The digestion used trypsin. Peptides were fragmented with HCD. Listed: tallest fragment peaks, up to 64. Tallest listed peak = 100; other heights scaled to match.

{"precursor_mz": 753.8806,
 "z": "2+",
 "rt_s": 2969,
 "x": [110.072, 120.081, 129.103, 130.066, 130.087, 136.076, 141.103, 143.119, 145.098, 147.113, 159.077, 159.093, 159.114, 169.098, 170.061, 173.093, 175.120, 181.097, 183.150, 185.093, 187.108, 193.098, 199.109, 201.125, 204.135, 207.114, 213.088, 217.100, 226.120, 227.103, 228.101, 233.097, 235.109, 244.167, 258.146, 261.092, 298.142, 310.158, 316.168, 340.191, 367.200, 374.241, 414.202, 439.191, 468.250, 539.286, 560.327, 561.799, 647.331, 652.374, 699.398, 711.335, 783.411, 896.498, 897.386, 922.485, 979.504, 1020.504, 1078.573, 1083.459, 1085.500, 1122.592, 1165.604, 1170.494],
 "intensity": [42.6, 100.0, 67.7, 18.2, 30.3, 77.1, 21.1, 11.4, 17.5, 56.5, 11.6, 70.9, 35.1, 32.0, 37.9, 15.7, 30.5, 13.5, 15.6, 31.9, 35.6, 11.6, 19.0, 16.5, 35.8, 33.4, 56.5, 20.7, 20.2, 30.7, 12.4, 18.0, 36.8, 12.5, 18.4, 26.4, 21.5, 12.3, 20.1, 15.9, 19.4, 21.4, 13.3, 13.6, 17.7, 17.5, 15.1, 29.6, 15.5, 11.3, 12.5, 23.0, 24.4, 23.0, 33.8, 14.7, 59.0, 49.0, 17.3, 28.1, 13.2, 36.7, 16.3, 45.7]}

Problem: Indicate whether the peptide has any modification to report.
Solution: No, none to report.

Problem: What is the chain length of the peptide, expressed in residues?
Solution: Its length is 13 residues.

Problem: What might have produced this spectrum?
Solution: {"ATPDPEIMTYIQK": "high"}

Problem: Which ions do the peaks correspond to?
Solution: 129.103 [y1-H2O+], 130.087 [y1-NH3+], 136.076 [imm Y], 145.098 [a2+], 147.113 [y1+], 173.093 [b2+], 258.146 [y2-NH3+], 561.799 [y9++], 652.374 [y5+], 783.411 [y6+], 896.498 [y7+], 1122.592 [y9+]
Another precursor seems to contribute: FSVSGEGEGDATYGK [z=2] - 204.135 [y2+], 235.109 [b2+], 367.200 [y3+], 468.250 [y4+], 539.286 [y5+], 711.335 [y7+], 1083.459 [y11+], 1170.494 [y12+]